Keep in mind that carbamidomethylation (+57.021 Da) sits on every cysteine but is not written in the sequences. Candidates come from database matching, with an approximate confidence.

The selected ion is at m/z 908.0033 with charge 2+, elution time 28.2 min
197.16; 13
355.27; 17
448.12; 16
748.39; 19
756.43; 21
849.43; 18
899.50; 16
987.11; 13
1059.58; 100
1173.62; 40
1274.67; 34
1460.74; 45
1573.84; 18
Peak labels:
1059.58 y10
1460.74 y14
1173.62 y11
1274.67 y12
756.43 b7
748.39 y7
849.43 y8
1573.84 y15
355.27 b3
899.50 prec-NH3++
Candidate sequences:
1. KLIGETNPLTSNTGTIR: probable
Modified residues: none | Formula: C77H135N23O27 | Precursor mass error: +1.3 ppm | Matched intensity: 88% | Backbone bonds with an ion: 7 of 16 | Observed mass: 1813.992 Da | Stretches of unproven order: K1-L2, G4-E5, P8-L9, S11-R17

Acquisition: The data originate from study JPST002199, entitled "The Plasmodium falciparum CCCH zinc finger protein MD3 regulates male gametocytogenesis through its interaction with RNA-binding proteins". The sample: organism: Plasmodium falciparum. Proteolysis was carried out with trypsin. These are HCD spectra.